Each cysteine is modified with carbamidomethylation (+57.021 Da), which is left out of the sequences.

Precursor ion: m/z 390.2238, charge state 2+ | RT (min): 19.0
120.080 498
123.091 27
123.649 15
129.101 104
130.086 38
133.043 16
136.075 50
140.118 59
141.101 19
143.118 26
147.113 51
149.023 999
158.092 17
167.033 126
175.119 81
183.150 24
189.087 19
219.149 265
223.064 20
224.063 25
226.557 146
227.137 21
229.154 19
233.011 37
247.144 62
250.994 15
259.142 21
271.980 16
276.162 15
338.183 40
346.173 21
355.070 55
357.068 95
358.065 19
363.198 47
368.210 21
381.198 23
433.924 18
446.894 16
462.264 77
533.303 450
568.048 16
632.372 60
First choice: FVAVSTR
Confidence in the match: firm, 99%
Mods: none; Chemical formula: C35H58N10O10; Backbone bonds with an ion: 5 of 6; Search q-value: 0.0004; Measured neutral mass: 778.433 Da
Ion assignments:
* 175.119 = y1+
* 363.198 = y3+
* 462.264 = y4+
* 533.303 = y5+
* 632.372 = y6+
* 247.144 = b2+
* 158.092 = y1-NH3+
* 259.142 = y2-NH3+
* 346.173 = y3-NH3+
* 219.149 = a2+
* 189.087 = internal-ST
* 120.080 = imm. F

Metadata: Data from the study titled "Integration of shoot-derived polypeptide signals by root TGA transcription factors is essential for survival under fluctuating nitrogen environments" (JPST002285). Source organism: Arabidopsis thaliana. Digest: trypsin. The spectra come from Orbitrap Exploris 480, and fragmentation was by HCD.